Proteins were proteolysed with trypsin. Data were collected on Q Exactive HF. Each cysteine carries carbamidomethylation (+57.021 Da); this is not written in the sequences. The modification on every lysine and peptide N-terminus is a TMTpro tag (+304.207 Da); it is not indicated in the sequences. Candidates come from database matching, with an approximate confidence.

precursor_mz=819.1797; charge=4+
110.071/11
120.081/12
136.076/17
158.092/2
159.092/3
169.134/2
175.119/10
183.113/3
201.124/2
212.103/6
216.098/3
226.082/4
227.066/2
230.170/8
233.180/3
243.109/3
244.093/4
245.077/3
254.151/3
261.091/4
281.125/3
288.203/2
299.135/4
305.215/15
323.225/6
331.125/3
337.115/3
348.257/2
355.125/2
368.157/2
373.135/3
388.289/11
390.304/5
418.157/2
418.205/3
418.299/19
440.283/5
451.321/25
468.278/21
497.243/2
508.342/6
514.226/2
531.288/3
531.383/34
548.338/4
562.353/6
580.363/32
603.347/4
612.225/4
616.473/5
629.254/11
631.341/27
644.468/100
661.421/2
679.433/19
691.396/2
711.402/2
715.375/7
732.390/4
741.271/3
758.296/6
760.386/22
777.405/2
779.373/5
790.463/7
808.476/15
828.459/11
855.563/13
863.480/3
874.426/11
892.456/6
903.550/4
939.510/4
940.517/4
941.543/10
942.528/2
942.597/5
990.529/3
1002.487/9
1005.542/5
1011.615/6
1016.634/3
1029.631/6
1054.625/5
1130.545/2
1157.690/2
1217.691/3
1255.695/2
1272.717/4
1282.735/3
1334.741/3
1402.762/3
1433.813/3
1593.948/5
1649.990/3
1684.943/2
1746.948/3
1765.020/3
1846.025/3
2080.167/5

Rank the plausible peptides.
YYENQQSDLDKYIILM(ox)TLQDR [0.99]

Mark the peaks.
136.08 immonium Y, 158.09 y_1-NH3, 175.12 y_1, 305.22 cleaved tag, 331.13 int. QSD, 418.21 y_3, 440.28 a_1, 468.28 b_1, 531.29 y_4, 603.35 a_2, 631.34 b_2, 661.42 int. LDK, 711.40 int. DKY, 715.38 y_6-CH4SO, 732.39 a_3, 760.39 b_3, 779.37 y_6, 828.46 y_7-CH4SO, 874.43 b_4, 892.46 y_7, 941.54 y_8-CH4SO, 1002.49 b_5, 1005.54 y_8, 1054.63 y_9-CH4SO, 1130.55 b_6, 1217.69 y_10-CH4SO, 1649.99 y_11-CH4SO, 1765.02 y_12-CH4SO, 2080.17 y_15-CH4SO
Probable co-eluting peptide: ILLPNSSQDELMEVEK/3 at m/z 818.45, with 451.32 y_1, 531.38 b_2, 580.36 y_2, 644.47 b_3, 679.43 y_3, 808.48 y_4, 855.56 b_5, 939.51 y_5, 942.60 b_6, 1029.63 b_7, 1157.69 b_8, 1272.72 b_9